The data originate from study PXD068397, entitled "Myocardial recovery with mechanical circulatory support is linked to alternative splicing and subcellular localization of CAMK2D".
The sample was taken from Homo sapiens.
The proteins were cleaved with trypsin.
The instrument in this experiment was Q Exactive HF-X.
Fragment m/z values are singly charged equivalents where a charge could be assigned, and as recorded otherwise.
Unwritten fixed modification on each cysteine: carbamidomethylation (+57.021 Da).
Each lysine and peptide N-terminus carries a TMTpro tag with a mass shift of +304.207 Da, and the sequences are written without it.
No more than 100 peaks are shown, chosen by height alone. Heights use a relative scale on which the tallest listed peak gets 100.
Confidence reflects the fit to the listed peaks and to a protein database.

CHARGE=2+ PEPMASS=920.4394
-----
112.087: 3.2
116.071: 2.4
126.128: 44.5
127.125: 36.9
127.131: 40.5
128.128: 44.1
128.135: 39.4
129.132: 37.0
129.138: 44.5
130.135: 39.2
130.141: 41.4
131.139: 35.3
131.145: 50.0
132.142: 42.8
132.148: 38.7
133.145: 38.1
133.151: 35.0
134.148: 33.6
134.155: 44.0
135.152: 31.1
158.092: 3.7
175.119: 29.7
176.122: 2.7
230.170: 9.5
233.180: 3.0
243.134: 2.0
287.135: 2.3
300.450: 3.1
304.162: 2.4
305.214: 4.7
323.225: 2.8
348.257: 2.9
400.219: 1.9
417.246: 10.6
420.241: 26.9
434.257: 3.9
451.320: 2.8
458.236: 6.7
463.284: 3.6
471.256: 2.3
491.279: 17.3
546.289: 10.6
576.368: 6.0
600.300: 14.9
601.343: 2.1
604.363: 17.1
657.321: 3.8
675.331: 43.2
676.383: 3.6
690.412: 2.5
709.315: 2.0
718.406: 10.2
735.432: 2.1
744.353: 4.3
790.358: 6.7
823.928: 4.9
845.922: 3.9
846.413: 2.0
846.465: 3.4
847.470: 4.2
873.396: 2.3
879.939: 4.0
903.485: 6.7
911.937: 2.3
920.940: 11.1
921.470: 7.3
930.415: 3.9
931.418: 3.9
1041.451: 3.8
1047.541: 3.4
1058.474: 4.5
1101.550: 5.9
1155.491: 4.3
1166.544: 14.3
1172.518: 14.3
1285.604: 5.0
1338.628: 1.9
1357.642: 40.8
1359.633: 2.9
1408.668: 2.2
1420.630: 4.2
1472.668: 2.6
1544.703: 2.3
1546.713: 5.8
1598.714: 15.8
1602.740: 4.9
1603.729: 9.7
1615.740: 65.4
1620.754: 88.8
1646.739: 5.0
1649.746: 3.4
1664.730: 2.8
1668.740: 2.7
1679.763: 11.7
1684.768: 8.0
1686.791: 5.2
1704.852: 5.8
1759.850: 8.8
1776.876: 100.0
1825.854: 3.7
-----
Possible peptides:
1. DAINQGM[+15.9949]DEELER	99%
Chemical formula: C68[13C]7H123N19[15N]2O30S
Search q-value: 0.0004
Order not shown by the fragments: none
Identified fragments:
175.119	y1
304.162	y2
417.246	y3
546.289	y4
675.331	y5
790.358	y6
1420.630	y12
420.241	b1
491.279	b2
604.363	b3
718.406	b4
846.465	b5
903.485	b6
158.092	y1-NH3
287.135	y2-NH3
400.219	y3-NH3
657.321	y5-H2O
873.396	y7-CH4SO
930.415	y8-CH4SO
1058.474	y9-CH4SO
1172.518	y10-CH4SO
1285.604	y11-CH4SO
1101.550	b8-CH4SO
1359.633	b10-CH4SO
463.284	a2
576.368	a3
690.412	a4
112.087	immonium R-NH3
305.214	cleaved tag
126.128	reporter ion
127.125	reporter ion
127.131	reporter ion
128.128	reporter ion
128.135	reporter ion
129.132	reporter ion
129.138	reporter ion
130.135	reporter ion
130.141	reporter ion
131.139	reporter ion
131.145	reporter ion
132.142	reporter ion
132.148	reporter ion
133.145	reporter ion
133.151	reporter ion
134.148	reporter ion
134.155	reporter ion
135.152	reporter ion
176.122	y1 iso1
931.418	y8-CH4SO iso1